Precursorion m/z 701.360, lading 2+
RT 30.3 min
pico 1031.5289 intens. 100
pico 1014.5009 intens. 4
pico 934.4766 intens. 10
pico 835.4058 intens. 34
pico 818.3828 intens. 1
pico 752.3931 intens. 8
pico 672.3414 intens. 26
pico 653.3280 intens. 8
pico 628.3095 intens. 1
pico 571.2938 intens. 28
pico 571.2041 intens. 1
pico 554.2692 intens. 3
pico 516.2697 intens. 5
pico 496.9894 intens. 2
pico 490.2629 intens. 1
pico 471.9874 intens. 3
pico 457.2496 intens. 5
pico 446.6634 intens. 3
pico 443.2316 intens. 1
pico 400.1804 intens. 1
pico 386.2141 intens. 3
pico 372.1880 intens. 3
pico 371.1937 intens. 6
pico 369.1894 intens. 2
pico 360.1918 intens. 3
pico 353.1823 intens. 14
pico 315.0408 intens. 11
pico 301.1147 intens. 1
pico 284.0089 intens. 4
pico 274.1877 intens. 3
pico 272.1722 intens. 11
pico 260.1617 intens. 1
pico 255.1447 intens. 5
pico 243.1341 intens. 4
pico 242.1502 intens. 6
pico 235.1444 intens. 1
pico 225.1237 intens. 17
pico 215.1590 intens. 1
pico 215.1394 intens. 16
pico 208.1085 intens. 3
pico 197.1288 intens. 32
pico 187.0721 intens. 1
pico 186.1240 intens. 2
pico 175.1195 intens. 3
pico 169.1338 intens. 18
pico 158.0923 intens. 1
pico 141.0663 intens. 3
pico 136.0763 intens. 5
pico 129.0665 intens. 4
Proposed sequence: ELQPVYTNANPR 0.99
PTMs: none
Molecular formula: C61H96N18O20
Monoisotopic mass: 1400.7048 Da
Fragment assignments: 175.1195 is y1 | 272.1722 is y2 | 386.2141 is y3 | 457.2496 is y4 | 571.2938 is y5 | 672.3414 is y6 | 835.4058 is y7 | 934.4766 is y8 | 1031.5289 is y9 | 516.2697 is y9 2+ | 243.1341 is b2 | 371.1937 is b3 | 158.0923 is y1-NH3 | 255.1447 is y2-NH3 | 369.1894 is y3-NH3 | 554.2692 is y5-NH3 | 818.3828 is y7-NH3 | 1014.5009 is y9-NH3 | 225.1237 is b2-H2O | 353.1823 is b3-H2O | 215.1394 is a2 | 169.1338 is internal PV-CO | 197.1288 is internal PV | 242.1502 is internal LQ | 360.1918 is internal PVY | 136.0763 is imm(Y)

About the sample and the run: The origin of the sample is Homo sapiens. For these spectra the fragmentation method was HCD.